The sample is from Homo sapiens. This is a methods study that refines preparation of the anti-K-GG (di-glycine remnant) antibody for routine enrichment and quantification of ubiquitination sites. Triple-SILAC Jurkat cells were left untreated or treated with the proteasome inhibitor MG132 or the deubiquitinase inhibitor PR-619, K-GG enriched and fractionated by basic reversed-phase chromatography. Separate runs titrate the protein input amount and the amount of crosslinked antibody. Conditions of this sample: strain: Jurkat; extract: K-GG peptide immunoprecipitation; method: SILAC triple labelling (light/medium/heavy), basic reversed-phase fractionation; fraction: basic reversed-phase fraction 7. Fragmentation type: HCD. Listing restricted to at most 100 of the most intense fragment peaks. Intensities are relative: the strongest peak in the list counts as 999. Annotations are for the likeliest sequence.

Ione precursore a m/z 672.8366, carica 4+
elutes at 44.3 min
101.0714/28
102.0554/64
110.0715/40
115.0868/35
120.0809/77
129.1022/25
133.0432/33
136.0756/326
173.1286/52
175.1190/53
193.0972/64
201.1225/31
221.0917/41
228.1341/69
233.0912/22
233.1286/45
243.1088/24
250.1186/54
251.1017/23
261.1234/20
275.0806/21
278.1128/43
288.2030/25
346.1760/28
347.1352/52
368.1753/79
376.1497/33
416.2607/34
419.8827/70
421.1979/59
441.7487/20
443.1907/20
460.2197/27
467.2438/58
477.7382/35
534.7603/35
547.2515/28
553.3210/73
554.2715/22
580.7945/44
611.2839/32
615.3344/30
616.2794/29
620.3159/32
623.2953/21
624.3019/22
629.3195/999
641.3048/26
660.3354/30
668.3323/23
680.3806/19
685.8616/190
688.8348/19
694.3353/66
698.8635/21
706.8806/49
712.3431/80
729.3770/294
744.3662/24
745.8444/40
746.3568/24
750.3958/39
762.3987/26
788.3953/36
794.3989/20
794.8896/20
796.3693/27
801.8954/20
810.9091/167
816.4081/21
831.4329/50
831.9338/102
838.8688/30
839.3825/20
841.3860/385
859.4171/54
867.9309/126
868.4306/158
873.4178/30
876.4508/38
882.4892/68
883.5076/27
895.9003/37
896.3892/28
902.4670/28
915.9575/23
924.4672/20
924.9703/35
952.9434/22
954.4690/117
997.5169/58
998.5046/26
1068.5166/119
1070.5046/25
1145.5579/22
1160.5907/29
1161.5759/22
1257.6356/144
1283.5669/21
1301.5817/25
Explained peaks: 882.4892 = y7; 441.7487 = y7 2+; 997.5169 = y8; 580.7945 = y9 2+; 1257.6356 = y10; 629.3195 = y10 2+; 419.8827 = y10 3+; 685.8616 = y11 2+; 729.3770 = y12 2+; 810.9091 = y13 2+; 867.9309 = y14 2+; 924.4672 = y15 2+; 368.1753 = b3; 467.2438 = b4; 554.2715 = b5; 641.3048 = b6; 712.3431 = b7; 841.3860 = b8; 421.1979 = b8 2+; 954.4690 = b9; 477.7382 = b9 2+; 1068.5166 = b10; 534.7603 = b10 2+; 620.3159 = y10-H2O 2+; 859.4171 = y14-NH3 2+; 915.9575 = y15-NH3 2+; 623.2953 = b6-H2O; 694.3353 = b7-H2O; 1301.5817 = b12-NH3; 668.3323 = prec-H2O 4+; 173.1286 = internal SL-CO; 201.1225 = internal SL; 228.1341 = internal LN; 233.0912 = internal YS-H2O; 233.1286 = internal PY-CO; 250.1186 = internal NY-CO; 251.1017 = internal YS; 261.1234 = internal PY; 278.1128 = internal NY; 376.1497 = internal PYD; 101.0714 = immonium Q; 102.0554 = immonium E; 110.0715 = immonium H; 136.0756 = immonium Y; 868.4306 = y14 2+ isotope; 924.9703 = y15 2+ isotope
Top hit: VMHVSSAELNYSLPYDSKHQIRN
ID confidence: 99%
Theoretical neutral mass: 2687.3126 Da
Precursor mass error: +1.8 ppm
Explained intensity: 72%
Organism: Homo sapiens
Measured neutral mass: 2687.317 Da